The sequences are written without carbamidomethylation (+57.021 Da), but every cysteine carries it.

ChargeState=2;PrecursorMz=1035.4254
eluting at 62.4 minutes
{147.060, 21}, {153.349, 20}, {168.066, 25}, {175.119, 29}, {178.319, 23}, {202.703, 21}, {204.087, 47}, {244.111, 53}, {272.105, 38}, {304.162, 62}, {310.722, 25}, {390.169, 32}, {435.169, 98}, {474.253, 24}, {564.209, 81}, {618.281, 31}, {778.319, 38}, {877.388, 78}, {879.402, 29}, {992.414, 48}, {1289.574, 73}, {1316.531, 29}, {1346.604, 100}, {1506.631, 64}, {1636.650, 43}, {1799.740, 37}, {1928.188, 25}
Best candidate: [Carbamyl]-MPYECGPSLDVCAQDER, 85%
Mods: carbamylation on the N-terminus; Molecular formula: C83H128N24O32S3; Calculated monoisotopic mass: 2068.8289 Da; Error: +3.6 ppm; Bonds covered: 11 of 16; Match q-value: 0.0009; Protein match: Complement component C7 (C7, P10643); Protein positions: 717-733; Measured neutral mass: 2068.836 Da
Marked peaks: 147.060 a1 | 175.119 y1 | 244.111 a2 | 272.105 b2 | 304.162 y2 | 390.169 internal-PYE | 435.169 b3 | 564.209 b4 | 618.281 y5 | 778.319 y6 | 877.388 y7 | 992.414 y8 | 1289.574 y11 | 1346.604 y12 | 1506.631 y13

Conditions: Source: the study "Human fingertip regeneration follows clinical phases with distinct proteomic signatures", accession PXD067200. The sample is from Homo sapiens. Conditions of this sample: material: wound fluid; clinical group: fingertip amputation wound; treatment: silicone finger cap. Proteins were proteolysed with trypsin. Acquired on Q Exactive HF.